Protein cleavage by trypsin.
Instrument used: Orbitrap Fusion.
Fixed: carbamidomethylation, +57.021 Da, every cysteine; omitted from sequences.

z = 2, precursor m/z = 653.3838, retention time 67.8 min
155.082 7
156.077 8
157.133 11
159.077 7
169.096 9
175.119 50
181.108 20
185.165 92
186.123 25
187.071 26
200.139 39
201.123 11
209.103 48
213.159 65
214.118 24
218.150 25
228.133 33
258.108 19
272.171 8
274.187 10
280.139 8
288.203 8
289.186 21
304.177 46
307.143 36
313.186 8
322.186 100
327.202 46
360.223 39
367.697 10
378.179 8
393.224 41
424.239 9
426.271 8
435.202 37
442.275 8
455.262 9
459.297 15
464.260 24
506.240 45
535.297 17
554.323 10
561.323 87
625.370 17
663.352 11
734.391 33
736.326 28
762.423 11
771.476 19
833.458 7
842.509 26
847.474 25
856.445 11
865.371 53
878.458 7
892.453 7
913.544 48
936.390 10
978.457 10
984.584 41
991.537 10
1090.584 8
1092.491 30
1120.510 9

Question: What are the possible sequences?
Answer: AIHAAAQALVAAAK
Chance of being right: 99%

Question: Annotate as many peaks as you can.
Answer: y2 218.150 | y3 289.186 | y4 360.223 | y5 459.297 | y8 771.476 | y9 842.509 | y10 913.544 | y11 984.584 | y12²⁺ 561.323 | b3 322.186 | b4 393.224 | b5 464.260 | b6 535.297 | b7 663.352 | b8 734.391 | b8²⁺ 367.697 | b9 847.474 | b9²⁺ 424.239 | y2-H2O 200.139 | y2-NH3 201.123 | b3-H2O 304.177 | a2 157.133 | int HA-CO 181.108 | int LV-CO 185.165 | int HA 209.103 | int LV 213.159 | int AAA 214.118 | int HAA 280.139 | int QAL 313.186

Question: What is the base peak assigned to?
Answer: Identity of m/z 322.186: b3 - the first 3 residues (AIH), charge 1+.

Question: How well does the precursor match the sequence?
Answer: The mass error is -2.6 ppm, as the calculated m/z is 653.3855.

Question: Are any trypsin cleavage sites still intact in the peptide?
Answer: None.

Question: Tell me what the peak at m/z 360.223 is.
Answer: Peak at m/z 360.223, assigned y4: the last 4 residues (AAAK), charge 1+.